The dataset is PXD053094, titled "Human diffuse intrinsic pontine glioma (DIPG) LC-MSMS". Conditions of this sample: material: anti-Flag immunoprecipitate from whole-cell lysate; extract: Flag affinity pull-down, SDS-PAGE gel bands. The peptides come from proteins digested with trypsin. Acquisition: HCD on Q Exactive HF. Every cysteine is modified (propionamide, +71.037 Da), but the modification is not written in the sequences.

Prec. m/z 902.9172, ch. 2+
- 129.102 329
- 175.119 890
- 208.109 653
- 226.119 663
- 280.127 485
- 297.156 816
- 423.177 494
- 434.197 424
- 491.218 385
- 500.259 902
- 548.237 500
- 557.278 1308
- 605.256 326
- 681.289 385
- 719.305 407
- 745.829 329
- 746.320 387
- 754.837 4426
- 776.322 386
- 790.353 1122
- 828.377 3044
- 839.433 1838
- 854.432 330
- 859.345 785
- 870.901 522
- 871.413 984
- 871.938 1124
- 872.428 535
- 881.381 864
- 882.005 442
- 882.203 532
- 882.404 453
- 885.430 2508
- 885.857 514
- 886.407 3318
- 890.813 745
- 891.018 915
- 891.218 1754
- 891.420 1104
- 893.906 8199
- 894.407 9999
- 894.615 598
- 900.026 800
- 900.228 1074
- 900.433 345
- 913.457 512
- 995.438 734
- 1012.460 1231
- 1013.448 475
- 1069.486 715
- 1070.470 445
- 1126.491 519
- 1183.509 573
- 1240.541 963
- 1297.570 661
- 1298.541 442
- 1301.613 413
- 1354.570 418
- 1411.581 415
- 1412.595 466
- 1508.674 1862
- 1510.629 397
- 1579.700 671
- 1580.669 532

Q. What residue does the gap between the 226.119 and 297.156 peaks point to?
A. They sit 71.037 apart, and that matches alanine (A) (residue mass 71.037).

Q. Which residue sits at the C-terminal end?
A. Arginine (R).

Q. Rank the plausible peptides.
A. QPAPGGGGGGGPSPCGPGGGGR, 0.99

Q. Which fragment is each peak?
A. 175.119 y1, 208.109 b2-H2O, 226.119 b2, 280.127 b3-NH3, 297.156 b3, 434.197 b5-NH3, 491.218 b6-NH3, 500.259 y6, 548.237 b7-NH3, 557.278 y7, 719.305 b10-NH3, 745.829 y19-H2O(2+), 746.320 y19-NH3(2+), 754.837 y19(2+), 776.322 b11-NH3, 790.353 y20(2+), 828.377 y9, 893.906 parent-H2O(2+), 894.407 parent-NH3(2+), 995.438 y11-NH3, 1012.460 y11, 1069.486 y12, 1126.491 y13, 1183.509 y14, 1240.541 y15, 1297.570 y16, 1354.570 y17, 1508.674 y19, 1579.700 y20

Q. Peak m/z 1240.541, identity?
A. Ion y15 is the peak at m/z 1240.541: the last 15 residues (GGGGPSPCGPGGGGR), charge 1+.

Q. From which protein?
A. 3'-5' RNA helicase YTHDC2 (YTHDC2, Q9H6S0), residues 11 to 32.

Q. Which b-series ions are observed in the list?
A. b2 and b3.

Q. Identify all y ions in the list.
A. y1, y6, y7, y9, y11, y12, y13, y14, y15, y16, y17, y19 and y20.